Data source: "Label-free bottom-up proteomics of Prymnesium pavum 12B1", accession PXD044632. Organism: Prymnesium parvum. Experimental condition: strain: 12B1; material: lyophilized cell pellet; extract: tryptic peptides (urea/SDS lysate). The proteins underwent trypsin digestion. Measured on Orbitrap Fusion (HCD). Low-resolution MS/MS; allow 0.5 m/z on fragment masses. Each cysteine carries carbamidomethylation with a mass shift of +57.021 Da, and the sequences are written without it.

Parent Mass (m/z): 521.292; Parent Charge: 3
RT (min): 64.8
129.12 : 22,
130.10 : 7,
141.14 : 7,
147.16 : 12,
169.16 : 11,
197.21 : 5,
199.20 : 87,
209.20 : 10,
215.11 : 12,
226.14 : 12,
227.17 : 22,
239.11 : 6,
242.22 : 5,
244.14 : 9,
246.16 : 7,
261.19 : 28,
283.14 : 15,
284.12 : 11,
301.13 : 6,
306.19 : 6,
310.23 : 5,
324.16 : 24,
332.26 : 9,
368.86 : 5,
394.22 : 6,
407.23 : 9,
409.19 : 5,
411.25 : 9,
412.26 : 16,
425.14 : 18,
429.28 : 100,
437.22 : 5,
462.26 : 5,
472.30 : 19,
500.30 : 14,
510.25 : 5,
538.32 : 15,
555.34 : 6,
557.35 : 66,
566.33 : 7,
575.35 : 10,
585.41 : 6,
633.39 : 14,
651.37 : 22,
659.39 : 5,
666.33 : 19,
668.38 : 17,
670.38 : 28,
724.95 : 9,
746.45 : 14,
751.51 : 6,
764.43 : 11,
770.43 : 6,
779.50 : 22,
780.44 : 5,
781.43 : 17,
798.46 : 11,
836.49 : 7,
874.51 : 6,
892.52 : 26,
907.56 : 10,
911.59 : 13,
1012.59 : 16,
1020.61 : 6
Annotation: y1 (147.16), y2 (261.19), y3 (332.26), y4 (429.28), y4^2 (215.11), y5 (500.30), y6 (557.35), y7 (670.38), y8 (798.46), y9 (911.59), y10 (1012.59), y11^2 (575.35), y13^2 (668.38), y14^2 (724.95), b2 (227.17), b7 (764.43), b8 (892.52), y1-18 (129.12), y2-17 (244.14), y4-18 (411.25), y4-17 (412.26), y8-17 (781.43), y11-18^2 (566.33), y13-18^2 (659.39), b2-18 (209.20), b3-18 (324.16), b6-18 (633.39), b7-18 (746.45), b8-18 (874.51), a2 (199.20), b6 or b13^2 (651.37)
Shortlist: {"LLDAHTIQIGAPANK": "99%"}
Calculated mass: 1560.8624 Da | Organism: Prymnesium parvum | Measured neutral mass: 1560.854 Da | Stretches of unproven order: D3-A4